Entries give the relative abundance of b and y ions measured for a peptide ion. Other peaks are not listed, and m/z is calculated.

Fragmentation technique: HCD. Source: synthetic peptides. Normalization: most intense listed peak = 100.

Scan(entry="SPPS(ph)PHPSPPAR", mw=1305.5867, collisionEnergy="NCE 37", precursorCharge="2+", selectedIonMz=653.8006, mz=[175.119, 185.092, 282.145, 312.677, 343.209, 381.206, 429.733, 440.262, 527.294, 624.346, 761.405, 858.458], intensity=[18.0, 3.0, 7.0, 1.0, 2.0, 8.0, 8.0, 15.0, 5.0, 100.0, 8.0, 46.0], ion=["y1", "b2", "b3", "y6++", "y3", "y7++", "y8++", "y4", "y5", "y6", "y7", "y8"])

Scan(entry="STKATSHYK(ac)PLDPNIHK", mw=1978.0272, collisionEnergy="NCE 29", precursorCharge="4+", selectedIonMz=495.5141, mz=[147.113, 189.087, 284.172, 304.679, 317.182, 349.514, 357.182, 362.193, 388.219, 397.256, 467.261, 489.267, 511.299, 523.767, 554.958, 572.293, 597.656, 608.352, 628.835, 686.349, 713.358, 723.378, 791.897, 796.415, 876.421, 933.515, 1046.526], intensity=[8.0, 5.0, 11.0, 100.0, 1.0, 6.0, 3.0, 2.0, 4.0, 7.0, 3.0, 9.0, 17.0, 90.0, 1.0, 21.0, 3.0, 47.0, 13.0, 40.0, 5.0, 8.0, 2.0, 1.0, 6.0, 4.0, 17.0], ion=["y1", "b2", "y2", "y5++", "b3", "b9+++", "b7++", "y6++", "b4", "y3", "y8++", "b5", "y4", "b9++", "y14+++", "b10++", "y15+++", "y5", "b11++", "b12++", "b7", "y6", "b14++", "y13++", "b8", "y8", "b9"])

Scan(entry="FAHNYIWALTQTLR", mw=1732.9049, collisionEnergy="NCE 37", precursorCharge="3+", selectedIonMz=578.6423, mz=[175.119, 259.158, 288.203, 309.682, 317.143, 356.172, 389.251, 466.724, 470.215, 502.243, 517.309, 618.357, 633.278, 731.441, 746.362, 802.478, 932.441, 988.557, 1003.478], intensity=[28.0, 1.0, 10.0, 3.0, 2.0, 18.0, 25.0, 2.0, 22.0, 3.0, 42.0, 100.0, 44.0, 64.0, 36.0, 55.0, 9.0, 20.0, 15.0], ion=["y1", "y4++", "y2", "y5++", "b5++", "b3", "y3", "b7++", "b4", "b8++", "y4", "y5", "b5", "y6", "b6", "y7", "b7", "y8", "b8"])

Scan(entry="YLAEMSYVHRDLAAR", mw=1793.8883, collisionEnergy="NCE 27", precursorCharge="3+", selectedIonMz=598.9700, mz=[277.155, 348.192, 430.277, 477.234, 550.802, 594.318, 659.838, 724.359, 759.878, 816.420], intensity=[12.0, 2.0, 2.0, 2.0, 1.0, 7.0, 13.0, 17.0, 100.0, 11.0], ion=["b2", "b3", "y4", "b4", "y9++", "y10++", "y11++", "y12++", "y13++", "y14++"])

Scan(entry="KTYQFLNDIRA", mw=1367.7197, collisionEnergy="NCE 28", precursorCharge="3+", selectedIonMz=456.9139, mz=[230.150, 246.156, 261.140, 294.659, 334.674, 351.201, 359.240, 393.213, 474.267, 521.272, 570.296, 588.310, 640.343, 668.340, 701.394, 781.424, 848.462], intensity=[2.0, 6.0, 4.0, 3.0, 2.0, 3.0, 55.0, 2.0, 24.0, 32.0, 1.0, 100.0, 4.0, 59.0, 12.0, 5.0, 2.0], ion=["b2", "y2", "b4++", "y5++", "b5++", "y6++", "y3", "b3", "y4", "b4", "y9++", "y5", "b10++", "b5", "y6", "b6", "y7"])

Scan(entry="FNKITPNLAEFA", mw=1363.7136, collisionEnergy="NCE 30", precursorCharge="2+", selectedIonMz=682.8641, mz=[237.123, 262.119, 351.203, 366.166, 390.214, 408.224, 464.766, 500.285, 503.298, 550.287, 564.806, 604.345, 761.383, 815.441, 862.430, 928.525, 975.515, 999.562, 1103.609, 1128.605], intensity=[100.0, 12.0, 4.0, 7.0, 13.0, 12.0, 31.0, 21.0, 23.0, 2.0, 9.0, 58.0, 25.0, 24.0, 4.0, 16.0, 2.0, 17.0, 3.0, 42.0], ion=["y2", "b2", "b6++", "y3", "b3", "b7++", "b8++", "b9++", "b4", "y5", "b10++", "b5", "y7", "b7", "y8", "b8", "y9", "b9", "y10", "b10"])

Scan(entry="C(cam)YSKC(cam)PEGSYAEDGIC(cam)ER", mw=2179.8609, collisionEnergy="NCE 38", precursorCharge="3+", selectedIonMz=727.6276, mz=[175.119, 304.162, 324.101, 398.659, 411.133, 463.181, 464.192, 491.691, 535.208, 539.228, 577.276, 634.298, 699.259, 741.812, 749.325, 878.367, 925.354, 949.404, 1069.408, 1112.468, 1199.500, 1256.521, 1385.564, 1482.617], intensity=[26.0, 10.0, 16.0, 1.0, 10.0, 2.0, 28.0, 1.0, 1.0, 6.0, 8.0, 100.0, 13.0, 2.0, 55.0, 51.0, 2.0, 56.0, 5.0, 15.0, 4.0, 10.0, 2.0, 4.0], ion=["y1", "y2", "b2", "b6++", "b3", "b7++", "y3", "b8++", "b9++", "b4", "y4", "y5", "b5", "y13++", "y6", "y7", "b7", "y8", "b9", "y9", "y10", "y11", "y12", "y13"])

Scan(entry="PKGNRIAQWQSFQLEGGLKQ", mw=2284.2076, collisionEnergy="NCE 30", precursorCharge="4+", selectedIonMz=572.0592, mz=[147.076, 226.155, 275.171, 351.198, 369.224, 388.255, 393.884, 422.895, 433.254, 445.277, 502.298, 514.604, 526.293, 552.299, 553.320, 590.323, 595.313, 614.320, 631.341, 633.839, 707.373, 737.442, 744.425, 771.402, 827.944, 865.500, 872.484, 1051.580], intensity=[98.0, 22.0, 70.0, 6.0, 3.0, 9.0, 7.0, 17.0, 36.0, 13.0, 94.0, 4.0, 42.0, 3.0, 10.0, 78.0, 5.0, 16.0, 62.0, 100.0, 45.0, 11.0, 46.0, 52.0, 9.0, 17.0, 10.0, 11.0], ion=["y1", "b2", "y2", "b9+++", "b7++", "y3", "b10+++", "b11+++", "b8++", "y4", "y5", "b13+++", "b9++", "b14+++", "b5", "b10++", "b15+++", "b16+++", "y6", "b11++", "b12++", "b7", "y7", "b13++", "b14++", "b8", "y8", "b9"])

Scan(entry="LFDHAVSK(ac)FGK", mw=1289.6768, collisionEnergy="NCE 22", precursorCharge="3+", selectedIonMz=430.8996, mz=[204.134, 257.126, 261.160, 292.645, 304.674, 342.179, 351.203, 458.256, 513.246, 515.769, 521.308, 584.283, 589.304, 608.340, 683.351, 707.409, 778.446], intensity=[2.0, 2.0, 4.0, 3.0, 2.0, 2.0, 5.0, 11.0, 2.0, 39.0, 2.0, 3.0, 100.0, 16.0, 1.0, 6.0, 6.0], ion=["y2", "b4++", "b2", "b5++", "y5++", "b6++", "y3", "y8++", "b4", "y9++", "y4", "b5", "y10++", "y5", "b6", "y6", "y7"])

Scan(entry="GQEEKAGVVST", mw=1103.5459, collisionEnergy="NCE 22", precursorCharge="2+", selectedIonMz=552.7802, mz=[120.066, 186.087, 207.098, 306.166, 315.130, 400.201, 444.173, 449.735, 493.251, 533.293, 790.430, 799.394, 898.463, 919.473, 985.495], intensity=[13.0, 32.0, 66.0, 13.0, 7.0, 7.0, 4.0, 17.0, 28.0, 5.0, 18.0, 46.0, 100.0, 52.0, 13.0], ion=["y1", "b2", "y2", "y3", "b3", "b8++", "b4", "b9++", "b10++", "y6", "y8", "b8", "b9", "y9", "b10"])

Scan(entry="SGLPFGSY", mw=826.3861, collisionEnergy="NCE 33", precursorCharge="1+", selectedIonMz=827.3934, mz=[145.061, 182.081, 258.145, 269.113, 326.135, 355.198, 473.203, 502.266, 559.287, 570.256, 646.320, 683.340], intensity=[2.0, 5.0, 6.0, 6.0, 5.0, 7.0, 11.0, 4.0, 4.0, 100.0, 2.0, 5.0], ion=["b2", "y1", "b3", "y2", "y3", "b4", "y4", "b5", "b6", "y5", "b7", "y6"])

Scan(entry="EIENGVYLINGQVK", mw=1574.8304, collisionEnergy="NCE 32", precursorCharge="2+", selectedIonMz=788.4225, mz=[147.113, 243.134, 246.181, 372.177, 374.240, 431.261, 486.219, 543.241, 545.304, 642.309, 658.388, 771.472, 805.373, 934.536, 1033.604, 1090.625, 1204.668, 1333.711], intensity=[7.0, 26.0, 10.0, 9.0, 5.0, 28.0, 1.0, 9.0, 57.0, 2.0, 46.0, 43.0, 1.0, 100.0, 12.0, 24.0, 18.0, 13.0], ion=["y1", "b2", "y2", "b3", "y3", "y4", "b4", "b5", "y5", "b6", "y6", "y7", "b7", "y8", "y9", "y10", "y11", "y12"])